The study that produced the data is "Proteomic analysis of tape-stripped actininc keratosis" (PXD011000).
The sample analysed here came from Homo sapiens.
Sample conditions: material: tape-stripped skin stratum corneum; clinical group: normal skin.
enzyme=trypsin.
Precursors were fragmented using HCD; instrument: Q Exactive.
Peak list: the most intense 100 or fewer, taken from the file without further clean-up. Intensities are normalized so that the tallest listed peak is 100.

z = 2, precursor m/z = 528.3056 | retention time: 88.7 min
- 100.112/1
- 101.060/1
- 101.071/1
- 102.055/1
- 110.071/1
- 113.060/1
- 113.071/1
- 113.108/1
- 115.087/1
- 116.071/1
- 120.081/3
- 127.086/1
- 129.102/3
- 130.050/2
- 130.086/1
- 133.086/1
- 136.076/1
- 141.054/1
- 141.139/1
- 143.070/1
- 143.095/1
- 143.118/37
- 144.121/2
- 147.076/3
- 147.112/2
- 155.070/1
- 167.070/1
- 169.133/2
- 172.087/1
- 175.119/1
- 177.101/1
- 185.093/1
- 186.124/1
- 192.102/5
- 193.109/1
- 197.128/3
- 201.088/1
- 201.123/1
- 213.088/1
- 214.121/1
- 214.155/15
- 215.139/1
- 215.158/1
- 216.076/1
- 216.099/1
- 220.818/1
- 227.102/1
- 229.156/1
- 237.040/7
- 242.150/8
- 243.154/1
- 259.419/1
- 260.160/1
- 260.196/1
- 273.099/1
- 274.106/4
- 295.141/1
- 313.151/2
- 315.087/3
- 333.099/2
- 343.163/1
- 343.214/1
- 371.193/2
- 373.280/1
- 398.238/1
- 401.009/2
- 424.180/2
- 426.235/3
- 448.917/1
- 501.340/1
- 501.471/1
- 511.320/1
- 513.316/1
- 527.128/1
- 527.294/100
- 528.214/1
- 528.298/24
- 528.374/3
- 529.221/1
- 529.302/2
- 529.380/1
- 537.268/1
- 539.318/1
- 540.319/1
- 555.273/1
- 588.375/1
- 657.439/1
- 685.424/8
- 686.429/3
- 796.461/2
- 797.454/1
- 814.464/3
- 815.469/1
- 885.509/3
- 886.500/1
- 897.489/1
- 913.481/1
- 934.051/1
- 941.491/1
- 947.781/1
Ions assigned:
  147.112 y1
  260.196 y2
  373.280 y3
  501.340 y4
  588.375 y5
  685.424 y6
  343.214 y6^2
  814.464 y7
  885.509 y8
  242.150 b2
  371.193 b3
  555.273 b5
  129.102 y1-H2O
  130.086 y1-NH3
  796.461 y7-H2O
  537.268 b5-H2O
  143.118 a1
  214.155 a2
  185.093 int PS
  201.088 int AE
  216.099 int SQ
  227.102 int EP
  295.141 int PSQ-H2O
  313.151 int PSQ
  426.235 int PSQL
  539.318 int PSQLL
  101.071 imm Q
  102.055 imm E
  144.121 a1 M+1
  215.158 a2 M+1
  243.154 b2 M+1
  540.319 int PSQLL M+1
  686.429 y6 M+1
  815.469 y7 M+1
Best hit: [Carbamidomethyl]-LAEPSQLLK (high, 85%)
Molecular formula: C47H82N12O15 | Mass error: -5.3 ppm | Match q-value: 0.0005 | Source protein: Junction plakoglobin (JUP, P14923) | Taxon: Homo sapiens